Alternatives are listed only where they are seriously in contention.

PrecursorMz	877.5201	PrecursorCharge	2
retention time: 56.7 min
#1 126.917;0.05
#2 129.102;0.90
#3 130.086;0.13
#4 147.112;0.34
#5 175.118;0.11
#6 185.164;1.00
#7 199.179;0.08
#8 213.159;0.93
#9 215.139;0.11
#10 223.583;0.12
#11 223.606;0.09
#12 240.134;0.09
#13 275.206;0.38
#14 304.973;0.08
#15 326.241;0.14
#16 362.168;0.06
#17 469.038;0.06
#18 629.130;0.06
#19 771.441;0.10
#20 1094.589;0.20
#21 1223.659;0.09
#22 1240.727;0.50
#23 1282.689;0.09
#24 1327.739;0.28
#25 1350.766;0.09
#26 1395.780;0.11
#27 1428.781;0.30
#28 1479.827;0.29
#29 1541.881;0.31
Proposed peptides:
1. VILTSPLIRDELEKK, probability 90%
Mods: none
Mass error: -5.3 ppm
Explained intensity: 82%
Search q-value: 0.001
Protein: Spermatid perinuclear RNA-binding protein (Strbp, Q91WM1)
Residues: 162-176
Species: Mus musculus
Ion assignments:
#1 126.917;0.05 "n/a"
#2 129.102;0.90 "y1-18"
#3 130.086;0.13 "y1-17"
#4 147.112;0.34 "y1"
#5 175.118;0.11 "n/a"
#6 185.164;1.00 "a2"
#7 199.179;0.08 "n/a"
#8 213.159;0.93 "b2"
#9 215.139;0.11 "LT internal"
#10 223.583;0.12 "n/a"
#11 223.606;0.09 "n/a"
#12 240.134;0.09 "n/a"
#13 275.206;0.38 "y2"
#14 304.973;0.08 "n/a"
#15 326.241;0.14 "b3"
#16 362.168;0.06 "n/a"
#17 469.038;0.06 "n/a"
#18 629.130;0.06 "n/a"
#19 771.441;0.10 "y13^2"
#20 1094.589;0.20 "n/a"
#21 1223.659;0.09 "n/a"
#22 1240.727;0.50 "y10"
#23 1282.689;0.09 "n/a"
#24 1327.739;0.28 "y11"
#25 1350.766;0.09 "b12"
#26 1395.780;0.11 "n/a"
#27 1428.781;0.30 "y12"
#28 1479.827;0.29 "b13"
#29 1541.881;0.31 "y13"

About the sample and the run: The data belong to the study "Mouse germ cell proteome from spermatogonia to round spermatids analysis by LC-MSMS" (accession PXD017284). Sampled organism(s): Mus musculus. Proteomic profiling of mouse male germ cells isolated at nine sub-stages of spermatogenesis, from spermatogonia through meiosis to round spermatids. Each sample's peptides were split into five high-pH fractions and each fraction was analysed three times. Sample conditions: material: male germ cells; fraction: fraction 4. Digestion enzyme: trypsin. Acquired on Q Exactive HF with HCD.